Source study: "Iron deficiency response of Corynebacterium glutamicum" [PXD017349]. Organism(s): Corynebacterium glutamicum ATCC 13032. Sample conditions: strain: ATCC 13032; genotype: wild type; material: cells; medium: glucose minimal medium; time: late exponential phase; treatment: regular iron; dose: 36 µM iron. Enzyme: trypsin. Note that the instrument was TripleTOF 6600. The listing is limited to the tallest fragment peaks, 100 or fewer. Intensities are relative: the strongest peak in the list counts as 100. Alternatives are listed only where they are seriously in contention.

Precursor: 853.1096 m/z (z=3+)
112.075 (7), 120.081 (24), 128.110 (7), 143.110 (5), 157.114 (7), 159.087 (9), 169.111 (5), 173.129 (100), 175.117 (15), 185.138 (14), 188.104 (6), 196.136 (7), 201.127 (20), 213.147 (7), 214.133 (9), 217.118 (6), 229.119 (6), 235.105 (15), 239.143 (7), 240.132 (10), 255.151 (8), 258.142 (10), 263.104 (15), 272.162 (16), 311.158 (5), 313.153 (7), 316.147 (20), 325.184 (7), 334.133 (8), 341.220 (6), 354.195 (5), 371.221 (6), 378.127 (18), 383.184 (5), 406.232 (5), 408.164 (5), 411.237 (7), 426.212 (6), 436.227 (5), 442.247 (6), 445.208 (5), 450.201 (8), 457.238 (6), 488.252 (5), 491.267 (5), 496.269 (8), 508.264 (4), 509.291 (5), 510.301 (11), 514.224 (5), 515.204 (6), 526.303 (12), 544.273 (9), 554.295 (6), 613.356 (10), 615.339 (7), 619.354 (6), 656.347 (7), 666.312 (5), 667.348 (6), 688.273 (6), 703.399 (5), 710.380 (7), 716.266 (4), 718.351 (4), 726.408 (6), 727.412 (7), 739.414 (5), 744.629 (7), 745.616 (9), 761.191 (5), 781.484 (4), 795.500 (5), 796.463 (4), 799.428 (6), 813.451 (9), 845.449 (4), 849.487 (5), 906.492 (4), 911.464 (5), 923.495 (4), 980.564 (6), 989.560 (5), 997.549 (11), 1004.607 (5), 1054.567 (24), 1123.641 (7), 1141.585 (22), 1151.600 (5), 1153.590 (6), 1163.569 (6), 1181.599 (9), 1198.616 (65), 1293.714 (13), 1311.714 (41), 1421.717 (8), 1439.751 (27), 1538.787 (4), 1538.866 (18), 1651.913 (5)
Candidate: SLDFDAVSALVQLGSGPSSLSHTIR
Estimated confidence: confident, 99%
PTMs: none | Molecular formula: C111H181N31O38 | Mass error: -4.5 ppm | Explained intensity: 50% | Backbone bonds with an ion: 13 of 24 | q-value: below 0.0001 | Protein match: Adenylosuccinate lyase (Cgl2598, Q8NMH5) | Position in protein: 238-262 | Precursor neutral mass: 2556.307 Da
Peaks accounted for: 120.081 [imm. F], 173.129 [a2], 175.117 [y1], 201.127 [b2], 229.119 [int(LD)], 240.132 [int(AVS-H2O)], 258.142 [int(AVS)], 316.147 [b3], 378.127 [int(DFD)], 445.208 [b4-H2O], 509.291 [y4-NH3], 526.303 [y4], 656.347 [y13++], 726.408 [y6], 813.451 [y7], 997.549 [y9], 1054.567 [y10], 1141.585 [y11], 1181.599 [y12-NH3], 1198.616 [y12], 1293.714 [y13-H2O], 1311.714 [y13], 1421.717 [y14-H2O], 1439.751 [y14], 1651.913 [y16]